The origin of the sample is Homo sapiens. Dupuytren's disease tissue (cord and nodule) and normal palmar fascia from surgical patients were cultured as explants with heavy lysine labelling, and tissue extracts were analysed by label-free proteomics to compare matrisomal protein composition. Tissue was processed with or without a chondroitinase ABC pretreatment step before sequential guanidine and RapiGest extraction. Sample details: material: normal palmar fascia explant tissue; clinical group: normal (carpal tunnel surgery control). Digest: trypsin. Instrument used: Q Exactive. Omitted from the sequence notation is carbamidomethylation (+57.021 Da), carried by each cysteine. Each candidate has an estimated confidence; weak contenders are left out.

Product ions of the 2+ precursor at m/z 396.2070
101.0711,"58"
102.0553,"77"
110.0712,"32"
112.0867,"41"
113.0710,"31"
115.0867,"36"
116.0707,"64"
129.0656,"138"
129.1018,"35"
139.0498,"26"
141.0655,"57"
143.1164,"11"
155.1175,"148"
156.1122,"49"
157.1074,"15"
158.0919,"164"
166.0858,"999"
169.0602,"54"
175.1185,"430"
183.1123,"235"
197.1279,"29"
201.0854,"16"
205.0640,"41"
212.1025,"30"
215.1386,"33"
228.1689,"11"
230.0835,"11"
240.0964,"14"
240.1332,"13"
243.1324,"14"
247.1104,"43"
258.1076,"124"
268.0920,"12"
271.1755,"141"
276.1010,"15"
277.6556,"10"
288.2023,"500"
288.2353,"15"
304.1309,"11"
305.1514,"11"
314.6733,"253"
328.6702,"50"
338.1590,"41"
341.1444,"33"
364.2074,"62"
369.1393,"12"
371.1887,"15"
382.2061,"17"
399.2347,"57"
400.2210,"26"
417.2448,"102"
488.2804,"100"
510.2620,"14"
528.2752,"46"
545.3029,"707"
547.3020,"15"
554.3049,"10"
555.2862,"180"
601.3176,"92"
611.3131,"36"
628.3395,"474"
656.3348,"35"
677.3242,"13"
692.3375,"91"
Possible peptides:
#1 VM[Oxidation]GAELR, likely
#2 VM[Oxidation]GAEIR, long shot
Measured neutral mass: 790.399 Da
Identified fragments for the leading candidate: 102.0553: immonium E, 112.0867: immonium R-NH3, 157.1074: y1-H2O, 158.0919: y1-NH3, 175.1185: y1, 183.1123: b2-CH4SO, 240.0964: int GAE-H2O, 240.1332: b3-CH4SO, 247.1104: b2, 258.1076: int GAE, 271.1755: y2-NH3, 276.1010: int M[Oxidation]GA, 288.2023: y2, 304.1309: b3, 338.1590: y6-NH3++, 364.2074: precursor-CH4SO++, 371.1887: int GAEL, 399.2347: y3-H2O, 400.2210: y3-NH3, 417.2448: y3, 488.2804: y4, 528.2752: y5-NH3, 545.3029: y5, 628.3395: y6-CH4SO, 692.3375: y6